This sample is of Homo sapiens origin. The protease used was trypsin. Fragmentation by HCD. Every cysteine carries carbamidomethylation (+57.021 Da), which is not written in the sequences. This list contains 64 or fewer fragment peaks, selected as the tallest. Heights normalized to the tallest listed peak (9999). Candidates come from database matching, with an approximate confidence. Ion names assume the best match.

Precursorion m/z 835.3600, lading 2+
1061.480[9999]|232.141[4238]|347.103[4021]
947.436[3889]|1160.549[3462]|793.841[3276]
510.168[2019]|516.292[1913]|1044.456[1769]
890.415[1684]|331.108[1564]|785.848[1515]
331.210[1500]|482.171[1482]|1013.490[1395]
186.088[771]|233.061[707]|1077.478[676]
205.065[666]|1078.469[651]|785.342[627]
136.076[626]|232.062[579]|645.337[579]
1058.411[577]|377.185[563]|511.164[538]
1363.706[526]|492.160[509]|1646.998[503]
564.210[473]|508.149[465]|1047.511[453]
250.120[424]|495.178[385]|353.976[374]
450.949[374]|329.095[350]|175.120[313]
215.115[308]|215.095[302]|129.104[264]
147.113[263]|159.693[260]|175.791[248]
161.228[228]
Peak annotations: y1 +R = 175.120; y2 +G = 232.141; y3 +V = 331.210; y5 +NA = 516.292; y6 +E = 645.337; y8 +NM = 890.415; y9 +G = 947.436; y10 +N = 1061.480; y11 +V = 1160.549; b3 +CAN[Deamidated] = 347.103; b4 +Y = 510.168; y2-NH3 = 215.115; y10-NH3 = 1044.456; b3-H2O = 329.095; b4-H2O = 492.160; a4 = 482.171; int NA = 186.088; int YVN = 377.185; immonium Y = 136.076
Candidates:
1. CAN[Deamidated]YVNGNMENAVGR (confidence 99%)
Formula: C66H104N22O25S2; Explained intensity: 69%; Neutral mass: 1668.705 Da; Stretches of unproven order: C1-N3, N8-M9, N11-A12